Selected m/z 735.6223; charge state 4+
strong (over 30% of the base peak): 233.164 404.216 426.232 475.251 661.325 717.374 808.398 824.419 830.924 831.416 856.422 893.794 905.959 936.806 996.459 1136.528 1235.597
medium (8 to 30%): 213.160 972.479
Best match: VLYDFVNNEAIPGTGIVAEQFWAGAEK selected as M+1 (65%); else VLYDFVNDEAIPGTGIVAEQFWAGAEK (25%)
Another sequence also explains some of the peaks.
Neutral mass: 2938.460 Da (M+1 peak)
Fragment matches for the first candidate: 213.160 b2 | 404.216 y4 | 426.232 internal-PGTGI | 475.251 y5 | 661.325 y6 | 808.398 y7 | 830.924 y16^2 | 1136.528 y10 | 1235.597 y11

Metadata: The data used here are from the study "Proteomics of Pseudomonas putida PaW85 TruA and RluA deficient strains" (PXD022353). The sample comes from Pseudomonas putida KT2440. Conditions of this sample: strain: PaW85 (KT2440 isogenic); material: whole cells; genotype: truA deletion; medium: M9 glucose + casamino acids; time: mid-log phase. The protease used was trypsin. MS/MS acquired on LTQ Orbitrap XL.